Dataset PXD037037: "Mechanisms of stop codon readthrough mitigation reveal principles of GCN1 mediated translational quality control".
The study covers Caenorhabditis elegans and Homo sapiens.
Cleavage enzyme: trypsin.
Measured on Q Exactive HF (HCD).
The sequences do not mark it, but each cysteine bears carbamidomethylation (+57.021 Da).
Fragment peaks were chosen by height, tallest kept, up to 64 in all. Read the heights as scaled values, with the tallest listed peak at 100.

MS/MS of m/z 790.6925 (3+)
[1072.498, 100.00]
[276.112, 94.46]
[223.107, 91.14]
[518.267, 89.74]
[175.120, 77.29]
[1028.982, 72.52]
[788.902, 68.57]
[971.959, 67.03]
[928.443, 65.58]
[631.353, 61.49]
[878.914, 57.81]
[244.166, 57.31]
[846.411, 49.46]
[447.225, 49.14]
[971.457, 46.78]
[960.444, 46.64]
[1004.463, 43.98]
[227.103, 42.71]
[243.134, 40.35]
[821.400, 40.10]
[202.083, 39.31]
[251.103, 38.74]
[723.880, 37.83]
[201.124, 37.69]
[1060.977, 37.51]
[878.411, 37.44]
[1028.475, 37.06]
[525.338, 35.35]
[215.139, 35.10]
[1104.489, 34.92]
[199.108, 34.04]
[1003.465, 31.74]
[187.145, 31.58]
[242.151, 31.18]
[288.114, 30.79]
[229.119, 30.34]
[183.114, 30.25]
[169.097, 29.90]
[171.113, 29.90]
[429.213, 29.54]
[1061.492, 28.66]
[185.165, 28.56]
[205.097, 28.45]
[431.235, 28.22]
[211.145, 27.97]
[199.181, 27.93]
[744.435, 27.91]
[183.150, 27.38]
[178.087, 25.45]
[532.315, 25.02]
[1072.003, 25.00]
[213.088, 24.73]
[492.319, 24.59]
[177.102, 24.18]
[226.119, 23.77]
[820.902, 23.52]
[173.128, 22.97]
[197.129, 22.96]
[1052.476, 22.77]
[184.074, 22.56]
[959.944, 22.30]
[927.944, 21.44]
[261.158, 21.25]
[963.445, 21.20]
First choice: YSNSYDM(ox)FMRGEEILSGAQR - tentative, 55%; or YSNSYDMFM(ox)RGEEILSGAQR - tentative, 45%
Protein match: Aspartate--tRNA ligase, cytoplasmic (dars-1, Q03577)
Ions assigned for the first candidate:
[1072.498, 100.00] ?
[276.112, 94.46] ?
[223.107, 91.14] a2+
[518.267, 89.74] y5+
[175.120, 77.29] y1+
[1028.982, 72.52] ?
[788.902, 68.57] y14-CH4SO++
[971.959, 67.03] y17-CH4SO++ isotope
[928.443, 65.58] ?
[631.353, 61.49] y6+
[878.914, 57.81] y15++ isotope
[244.166, 57.31] ?
[846.411, 49.46] y15-CH4SO++
[447.225, 49.14] ?
[971.457, 46.78] y17-CH4SO++
[960.444, 46.64] y16++ isotope
[1004.463, 43.98] ?
[227.103, 42.71] ?
[243.134, 40.35] ?
[821.400, 40.10] y14++ isotope
[202.083, 39.31] ?
[251.103, 38.74] b2+
[723.880, 37.83] ?
[201.124, 37.69] ?
[1060.977, 37.51] ?
[878.411, 37.44] y15++
[1028.475, 37.06] ?
[525.338, 35.35] ?
[215.139, 35.10] ?
[1104.489, 34.92] ?
[199.108, 34.04] ?
[1003.465, 31.74] y17++
[187.145, 31.58] ?
[242.151, 31.18] ?
[288.114, 30.79] ?
[229.119, 30.34] ?
[183.114, 30.25] ?
[169.097, 29.90] ?
[171.113, 29.90] ?
[429.213, 29.54] ?
[1061.492, 28.66] ?
[185.165, 28.56] ?
[205.097, 28.45] ?
[431.235, 28.22] y4+
[211.145, 27.97] ?
[199.181, 27.93] ?
[744.435, 27.91] y7+
[183.150, 27.38] ?
[178.087, 25.45] ?
[532.315, 25.02] ?
[1072.003, 25.00] ?
[213.088, 24.73] ?
[492.319, 24.59] ?
[177.102, 24.18] ?
[226.119, 23.77] ?
[820.902, 23.52] y14++
[173.128, 22.97] ?
[197.129, 22.96] ?
[1052.476, 22.77] ?
[184.074, 22.56] ?
[959.944, 22.30] y16++
[927.944, 21.44] y16-CH4SO++
[261.158, 21.25] ?
[963.445, 21.20] ?